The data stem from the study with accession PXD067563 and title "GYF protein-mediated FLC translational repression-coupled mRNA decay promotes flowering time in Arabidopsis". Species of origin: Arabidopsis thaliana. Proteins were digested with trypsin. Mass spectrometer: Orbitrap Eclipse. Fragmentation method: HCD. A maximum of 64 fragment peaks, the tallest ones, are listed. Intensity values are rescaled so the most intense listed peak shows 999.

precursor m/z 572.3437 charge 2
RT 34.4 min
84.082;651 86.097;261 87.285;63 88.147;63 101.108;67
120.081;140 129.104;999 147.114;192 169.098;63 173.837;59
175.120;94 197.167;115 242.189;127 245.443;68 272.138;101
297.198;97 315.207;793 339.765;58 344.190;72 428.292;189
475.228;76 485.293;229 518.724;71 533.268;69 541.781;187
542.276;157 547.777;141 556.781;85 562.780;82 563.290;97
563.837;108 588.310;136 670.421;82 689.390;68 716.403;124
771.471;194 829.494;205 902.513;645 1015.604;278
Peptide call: KIMTEILPAK (99%)
Mods: none
Chemical formula: C52H94N12O14S
Calculated monoisotopic mass: 1142.6733 Da
Precursor error: -0.4 ppm
Explained intensity: 71%
Backbone bonds with an ion: 7 of 9
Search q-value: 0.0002
Order not fixed by the main ion series: E5-I6, P8-A9
Annotation:
84.082 → imm. K-NH3
86.097 → imm. L/I
101.108 → a1
129.104 → y1-H2O
147.114 → y1
169.098 → internal PA
242.189 → b2
297.198 → y3-H2O
315.207 → y3
428.292 → y4
475.228 → internal IMTE
563.837 → p-NH3++
670.421 → y6
716.403 → b6
771.471 → y7
829.494 → b7
902.513 → y8
1015.604 → y9